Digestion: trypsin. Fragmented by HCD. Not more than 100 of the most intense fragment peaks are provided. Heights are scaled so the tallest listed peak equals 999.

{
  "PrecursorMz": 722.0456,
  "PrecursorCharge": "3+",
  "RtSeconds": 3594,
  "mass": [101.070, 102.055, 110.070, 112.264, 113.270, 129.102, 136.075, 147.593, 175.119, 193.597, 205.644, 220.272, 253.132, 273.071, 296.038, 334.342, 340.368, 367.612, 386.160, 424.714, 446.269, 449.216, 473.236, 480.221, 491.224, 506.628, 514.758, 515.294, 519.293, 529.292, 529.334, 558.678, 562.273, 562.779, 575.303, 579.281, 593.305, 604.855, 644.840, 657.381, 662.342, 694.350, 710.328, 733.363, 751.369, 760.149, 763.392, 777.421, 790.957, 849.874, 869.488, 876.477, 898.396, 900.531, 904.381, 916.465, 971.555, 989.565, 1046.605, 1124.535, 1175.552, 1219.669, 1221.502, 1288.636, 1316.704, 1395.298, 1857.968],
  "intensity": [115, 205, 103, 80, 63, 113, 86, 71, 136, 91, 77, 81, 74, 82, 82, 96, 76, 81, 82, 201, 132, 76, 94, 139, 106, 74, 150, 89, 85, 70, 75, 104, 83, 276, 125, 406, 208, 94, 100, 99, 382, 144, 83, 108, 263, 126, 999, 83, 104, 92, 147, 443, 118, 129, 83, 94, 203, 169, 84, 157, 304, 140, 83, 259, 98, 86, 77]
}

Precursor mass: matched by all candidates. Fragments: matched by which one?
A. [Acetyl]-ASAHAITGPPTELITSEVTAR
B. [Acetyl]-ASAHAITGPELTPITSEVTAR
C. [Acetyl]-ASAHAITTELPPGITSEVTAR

Best fit: A
Count the b and y ions that match: 18 for A, 14 for B and 11 for C.

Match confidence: 0.99
Fragment assignments: y1 (175.119), y4 (446.269), y5 (575.303), y6 (662.342), y7 (763.392), y8 (876.477), y9 (989.565), y11 (1219.669), y12 (1316.704), b5 (480.221), b6 (593.305), b7 (694.350), b8 (751.369), b9++ (424.714), b10++ (473.236), b12 (1175.552), b13 (1288.636), b13++ (644.840), y9-H2O (971.555), y15-H2O++ (777.421), y17-H2O++ (869.488), b8-H2O (733.363), b11-H2O++ (514.758), b12-H2O++ (579.281), E immonium (102.055), H immonium (110.070)